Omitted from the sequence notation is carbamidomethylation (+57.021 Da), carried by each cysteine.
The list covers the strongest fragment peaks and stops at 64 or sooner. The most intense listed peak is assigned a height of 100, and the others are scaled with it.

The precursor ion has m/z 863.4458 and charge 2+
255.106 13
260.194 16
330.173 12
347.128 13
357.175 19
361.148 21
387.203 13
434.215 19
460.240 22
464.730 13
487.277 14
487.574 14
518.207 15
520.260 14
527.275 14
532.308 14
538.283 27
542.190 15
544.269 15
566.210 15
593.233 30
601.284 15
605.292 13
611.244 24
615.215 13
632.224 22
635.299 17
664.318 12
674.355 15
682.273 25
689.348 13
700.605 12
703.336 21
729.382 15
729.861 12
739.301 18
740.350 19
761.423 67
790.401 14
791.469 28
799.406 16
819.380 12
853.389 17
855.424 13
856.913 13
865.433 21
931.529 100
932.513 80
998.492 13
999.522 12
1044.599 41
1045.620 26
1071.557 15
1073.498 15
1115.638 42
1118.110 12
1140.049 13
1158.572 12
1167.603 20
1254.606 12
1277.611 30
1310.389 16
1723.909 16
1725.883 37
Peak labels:
761.423: y7
931.529: y9 +GL
1044.599: y10 +I
1115.638: y11 +A
611.244: b5
682.273: b6 +A
593.233: b5-H2O
1725.883: precursor
361.148: internal SW[+15.9949]A
387.203: internal W[+15.9949]AI
Putative peptide: GYTSW[+15.9949]AIGLSVTDLAR, 35%

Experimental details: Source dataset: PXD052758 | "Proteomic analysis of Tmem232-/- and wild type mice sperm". The sample material stems from Mus musculus. Conditions of this sample: material: sperm from caudal epididymis; time: 8 weeks old; multiplexed genotypes: Tmem232 knockout and wild type. The digesting enzyme was trypsin. The peptides were measured on timsTOF Pro. Fragment m/z values are singly charged equivalents where a charge could be assigned, and as recorded otherwise.